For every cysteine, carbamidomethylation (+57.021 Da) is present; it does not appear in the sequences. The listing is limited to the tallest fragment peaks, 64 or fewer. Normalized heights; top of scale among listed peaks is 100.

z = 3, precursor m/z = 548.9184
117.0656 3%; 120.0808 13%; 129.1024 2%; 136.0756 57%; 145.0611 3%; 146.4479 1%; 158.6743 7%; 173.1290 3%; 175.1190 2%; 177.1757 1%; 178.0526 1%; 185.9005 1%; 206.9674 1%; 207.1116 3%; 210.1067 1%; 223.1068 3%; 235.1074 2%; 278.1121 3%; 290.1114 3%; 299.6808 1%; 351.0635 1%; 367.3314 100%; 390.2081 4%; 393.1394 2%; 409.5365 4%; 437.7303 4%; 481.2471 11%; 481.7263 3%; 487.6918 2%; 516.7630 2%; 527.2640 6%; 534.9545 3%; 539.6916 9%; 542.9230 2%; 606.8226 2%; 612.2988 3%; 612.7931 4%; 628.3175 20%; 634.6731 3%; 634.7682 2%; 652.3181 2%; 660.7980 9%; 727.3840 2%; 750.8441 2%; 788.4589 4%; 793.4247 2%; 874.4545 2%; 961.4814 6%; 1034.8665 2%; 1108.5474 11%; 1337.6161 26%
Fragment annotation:
Y immonium	136.0756
y11	1337.6161
y5	628.3175
F immonium	120.0808
y9	1108.5474
y8(2+)	481.2471
y11-NH3(2+)	660.7980
y4	527.2640
y8	961.4814
y3	390.2081
y7(2+)	437.7303
internal YN	278.1121
a2	117.0656
b3-H2O	290.1114
y10(2+)	612.2988
internal FS-CO	207.1116
b2	145.0611
internal YND	393.1394
y12(2+)	750.8441
y1	175.1190
p-H2O(3+)	542.9230
y6	727.3840
y7	874.4545
internal FS	235.1074
Proposed peptide: GSYNDFSFVTHTNR, secure
Monoisotopic mass: 1643.7328 Da
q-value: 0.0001
Neutral mass: 1643.733 Da

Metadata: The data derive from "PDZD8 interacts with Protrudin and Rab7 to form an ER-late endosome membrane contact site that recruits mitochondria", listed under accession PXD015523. The sample analysed here came from Homo sapiens. Sample conditions: strain: HCT116; material: cells; treatment: DSP crosslinking; extract: immunoprecipitation, on-bead tryptic digest. The protease here was trypsin. Instrument | Q Exactive Plus. Peaks come from MaxQuant's processed lists, in which most multiply charged fragments are given as 1+.